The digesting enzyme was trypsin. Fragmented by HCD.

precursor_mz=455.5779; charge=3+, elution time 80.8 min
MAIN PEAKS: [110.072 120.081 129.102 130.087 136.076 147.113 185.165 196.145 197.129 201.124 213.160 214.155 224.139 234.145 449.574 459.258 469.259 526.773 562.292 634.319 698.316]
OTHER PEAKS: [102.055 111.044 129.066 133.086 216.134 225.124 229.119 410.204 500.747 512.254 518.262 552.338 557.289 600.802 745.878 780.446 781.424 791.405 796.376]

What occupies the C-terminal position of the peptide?
Lysine (K).

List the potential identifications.
1. QLAN(deam)GVDRYISK [secure, 99%]

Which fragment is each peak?
129.10 (y1-H2O); 130.09 (y1-NH3); 136.08 (immonium Y); 147.11 (y1); 201.12 (internal IS); 214.16 (a2); 216.13 (y2-H2O); 224.14 (b2-H2O); 225.12 (b2-NH3); 234.15 (y2); 410.20 (b4-H2O); 449.57 (precursor-H2O+++); 469.26 (y8++); 500.75 (b9-H2O++); 518.26 (y9-NH3++); 526.77 (y9++); 557.29 (b10-H2O++); 562.29 (y10++); 600.80 (b11-H2O++); 781.42 (y6)

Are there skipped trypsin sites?
1 missed, following R8.

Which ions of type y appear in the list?
y1, y2, y6, y8, y9 and y10.

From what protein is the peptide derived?
Complement C3 (C3, P01024), residues 1420 to 1431.

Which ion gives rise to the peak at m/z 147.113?
Peak at m/z 147.113, assigned y1: the last residue (K), charge 1+.